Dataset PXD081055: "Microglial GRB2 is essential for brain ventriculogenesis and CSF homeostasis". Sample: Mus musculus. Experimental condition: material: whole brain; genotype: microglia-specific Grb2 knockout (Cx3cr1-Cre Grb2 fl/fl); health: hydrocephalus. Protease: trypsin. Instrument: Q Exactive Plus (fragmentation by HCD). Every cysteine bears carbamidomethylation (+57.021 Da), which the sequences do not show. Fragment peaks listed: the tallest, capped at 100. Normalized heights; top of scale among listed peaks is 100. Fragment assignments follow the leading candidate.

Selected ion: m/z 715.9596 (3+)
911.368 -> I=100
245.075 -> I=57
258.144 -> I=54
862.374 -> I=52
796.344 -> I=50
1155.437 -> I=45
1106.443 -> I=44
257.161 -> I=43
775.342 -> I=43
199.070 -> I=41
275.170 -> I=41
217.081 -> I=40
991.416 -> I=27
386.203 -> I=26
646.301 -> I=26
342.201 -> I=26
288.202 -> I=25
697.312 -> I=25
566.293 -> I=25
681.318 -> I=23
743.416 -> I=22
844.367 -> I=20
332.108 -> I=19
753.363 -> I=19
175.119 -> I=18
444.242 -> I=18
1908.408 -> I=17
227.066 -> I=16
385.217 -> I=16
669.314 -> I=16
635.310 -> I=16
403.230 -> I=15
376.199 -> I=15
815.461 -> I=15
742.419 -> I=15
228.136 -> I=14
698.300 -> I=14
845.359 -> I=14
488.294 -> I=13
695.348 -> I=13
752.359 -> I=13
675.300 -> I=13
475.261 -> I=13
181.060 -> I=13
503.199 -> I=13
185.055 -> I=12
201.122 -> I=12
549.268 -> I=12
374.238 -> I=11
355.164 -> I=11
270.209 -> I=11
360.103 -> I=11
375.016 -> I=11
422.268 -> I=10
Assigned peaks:
m/z 275.17: y2+
m/z 403.23: y3+
m/z 566.29: y4+
m/z 681.32: y5+
m/z 796.34: y6+
m/z 911.37: y7+
m/z 1155.44: y9+
m/z 444.24: b4+
m/z 646.30: b6+
m/z 775.34: b7+
m/z 862.37: b8+
m/z 991.42: b9+
m/z 1106.44: b10+
m/z 257.16: y2-H2O+
m/z 258.14: y2-NH3+
m/z 385.22: y3-H2O+
m/z 386.20: y3-NH3+
m/z 549.27: y4-NH3+
m/z 844.37: b8-H2O+
m/z 199.07: int. ES-H2O
m/z 201.12: int. SL
m/z 217.08: int. ES
m/z 227.07: int. DE-H2O
m/z 245.08: int. DE
m/z 332.11: int. SDE
m/z 360.10: int. DED
Match: KSLDSDESEDEDDDYQQK [very strong]
Elemental formula: C85H128N22O43
Calculated mass: 2144.8506 Da
Mass error: +3.0 ppm
Matched intensity: 67%
Cleavages seen: 12 of 17
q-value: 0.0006
Protein: 28 kDa heat- and acid-stable phosphoprotein (Pdap1, Q3UHX2)
Residues: 56-73
Species: Mus musculus
Order not shown by the fragments: K1-D4, S5-D6, Q17-K18